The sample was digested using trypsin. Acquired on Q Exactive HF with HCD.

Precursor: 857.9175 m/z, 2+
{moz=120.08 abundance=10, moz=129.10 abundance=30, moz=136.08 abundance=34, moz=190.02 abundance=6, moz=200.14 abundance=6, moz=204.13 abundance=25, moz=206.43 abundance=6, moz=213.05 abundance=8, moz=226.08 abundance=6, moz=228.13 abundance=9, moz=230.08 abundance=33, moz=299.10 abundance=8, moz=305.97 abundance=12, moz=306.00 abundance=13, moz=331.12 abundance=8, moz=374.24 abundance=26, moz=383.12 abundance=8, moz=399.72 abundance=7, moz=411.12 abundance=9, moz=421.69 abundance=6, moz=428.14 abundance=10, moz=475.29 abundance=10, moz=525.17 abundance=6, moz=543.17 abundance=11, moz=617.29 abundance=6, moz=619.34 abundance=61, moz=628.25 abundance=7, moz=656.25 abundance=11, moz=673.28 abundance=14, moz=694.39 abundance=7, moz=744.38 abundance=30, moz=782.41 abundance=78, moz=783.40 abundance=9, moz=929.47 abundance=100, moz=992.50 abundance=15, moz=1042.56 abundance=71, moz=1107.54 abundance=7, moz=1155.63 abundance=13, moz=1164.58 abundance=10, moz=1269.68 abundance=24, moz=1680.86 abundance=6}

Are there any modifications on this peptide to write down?
No modifications to list.

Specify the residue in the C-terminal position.
Lysine (K)

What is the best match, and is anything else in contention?
DNSENLLFYGSTGLGK
Reliability: firm

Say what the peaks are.
929.47 [y9+]; 782.41 [y8+]; 1042.56 [y10+]; 619.34 [y7+]; 136.08 [Y immonium]; 230.08 [b2+]; 129.10 [y1-H2O+]; 374.24 [y4+]; 204.13 [y2+]; 1269.68 [y12+]; 673.28 [b6+]; 1155.63 [y11+]; 543.17 [b5-NH3+]; 656.25 [b6-NH3+]; 120.08 [F immonium]; 475.29 [y5+]; 428.14 [b4-H2O+]; 228.13 [internal-NL]; 299.10 [b3-H2O+]; 213.05 [b2-NH3+]; 331.12 [internal-NSE]; 200.14 [internal-NL-CO]

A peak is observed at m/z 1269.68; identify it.
Identity of m/z 1269.68: y12+ - the last 12 residues (NLLFYGSTGLGK), charge 1+.